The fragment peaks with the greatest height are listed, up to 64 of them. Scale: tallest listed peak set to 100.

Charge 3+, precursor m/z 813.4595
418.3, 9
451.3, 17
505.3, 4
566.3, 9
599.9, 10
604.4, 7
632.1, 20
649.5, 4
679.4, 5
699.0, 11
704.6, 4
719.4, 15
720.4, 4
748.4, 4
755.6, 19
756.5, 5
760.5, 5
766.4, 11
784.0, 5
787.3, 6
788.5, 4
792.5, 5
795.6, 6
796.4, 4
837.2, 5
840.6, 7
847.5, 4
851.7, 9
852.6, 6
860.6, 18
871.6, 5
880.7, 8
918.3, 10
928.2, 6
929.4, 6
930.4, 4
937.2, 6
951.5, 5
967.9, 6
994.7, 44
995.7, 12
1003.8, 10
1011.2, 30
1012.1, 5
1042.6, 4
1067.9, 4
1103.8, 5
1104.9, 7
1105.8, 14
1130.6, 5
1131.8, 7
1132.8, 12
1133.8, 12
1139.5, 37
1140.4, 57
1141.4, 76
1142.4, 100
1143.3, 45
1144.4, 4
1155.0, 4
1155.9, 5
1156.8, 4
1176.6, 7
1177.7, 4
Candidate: no peptide assigned

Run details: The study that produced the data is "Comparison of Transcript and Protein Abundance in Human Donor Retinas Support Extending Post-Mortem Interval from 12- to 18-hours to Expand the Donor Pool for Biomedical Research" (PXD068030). Species: Homo sapiens. Retina punches were lysed in SDS/TEAB by bead beating and sonication, then S-Trap trypsin digested and TMTpro 16-plex labelled. The mixture was split into 20 online high-pH fractions, then run on low-pH 140-min RP LC on an Orbitrap Eclipse with SPS-MS3. Recorded for this sample: material: retina (macular punch inferior to fovea); mixed in multiplex: post-mortem interval 12 h and 18 h, 7 donors; fraction: high pH fraction 32% acetonitrile. Digested with trypsin. Data were collected with CID fragmentation on Orbitrap Eclipse. Fragments were measured at unit resolution, so match them within 0.5 m/z.